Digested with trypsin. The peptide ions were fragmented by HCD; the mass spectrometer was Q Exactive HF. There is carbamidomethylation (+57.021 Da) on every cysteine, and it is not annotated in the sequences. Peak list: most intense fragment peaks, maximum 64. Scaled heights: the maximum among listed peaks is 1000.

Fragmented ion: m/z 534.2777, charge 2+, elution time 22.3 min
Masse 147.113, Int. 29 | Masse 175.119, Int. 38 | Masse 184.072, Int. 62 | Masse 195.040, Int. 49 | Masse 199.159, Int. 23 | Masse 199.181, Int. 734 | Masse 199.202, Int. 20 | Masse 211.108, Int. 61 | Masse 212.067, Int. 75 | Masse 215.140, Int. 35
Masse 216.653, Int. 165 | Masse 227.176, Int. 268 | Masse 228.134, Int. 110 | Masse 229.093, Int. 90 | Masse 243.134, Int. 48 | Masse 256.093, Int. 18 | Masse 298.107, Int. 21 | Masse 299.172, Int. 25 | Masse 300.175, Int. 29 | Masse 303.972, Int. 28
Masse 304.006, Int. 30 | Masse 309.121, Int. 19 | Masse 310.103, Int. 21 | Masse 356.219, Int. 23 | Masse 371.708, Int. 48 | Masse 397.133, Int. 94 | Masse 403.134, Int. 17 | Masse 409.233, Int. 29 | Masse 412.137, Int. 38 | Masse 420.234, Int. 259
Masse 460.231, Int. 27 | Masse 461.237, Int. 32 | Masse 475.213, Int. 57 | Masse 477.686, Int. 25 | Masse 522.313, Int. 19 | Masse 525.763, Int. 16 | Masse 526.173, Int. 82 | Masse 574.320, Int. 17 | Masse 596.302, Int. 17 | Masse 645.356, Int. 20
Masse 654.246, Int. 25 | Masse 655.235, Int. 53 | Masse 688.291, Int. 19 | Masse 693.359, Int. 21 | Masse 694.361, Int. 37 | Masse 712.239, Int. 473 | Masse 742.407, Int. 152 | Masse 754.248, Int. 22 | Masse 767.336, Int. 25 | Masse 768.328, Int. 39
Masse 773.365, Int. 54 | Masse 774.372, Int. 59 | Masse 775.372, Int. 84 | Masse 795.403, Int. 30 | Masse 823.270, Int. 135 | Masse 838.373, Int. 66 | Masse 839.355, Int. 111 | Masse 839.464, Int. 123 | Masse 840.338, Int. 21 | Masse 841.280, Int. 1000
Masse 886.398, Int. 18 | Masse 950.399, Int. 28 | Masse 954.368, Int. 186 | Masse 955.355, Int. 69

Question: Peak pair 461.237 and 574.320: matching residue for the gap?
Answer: Gap: 113.083 | Match: leucine or isoleucine (L/I) | Residue mass: 113.084

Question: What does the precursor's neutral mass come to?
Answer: In daltons, 1066.541, from (m/z − 1.00728) × 2.

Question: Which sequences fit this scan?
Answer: NNPPAIAQDK [confident]

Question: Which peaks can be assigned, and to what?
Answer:
mz,ion
147.113,y1+
212.067,b2-NH3+
229.093,b2+
309.121,b3-NH3+
371.708,y7++
420.234,y8++
461.237,y4+
525.763,prec-NH3++
574.320,y5+
645.356,y6+
742.407,y7+
839.464,y8+

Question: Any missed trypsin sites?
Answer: Missed sites: 0.

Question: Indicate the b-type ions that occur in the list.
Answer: b2.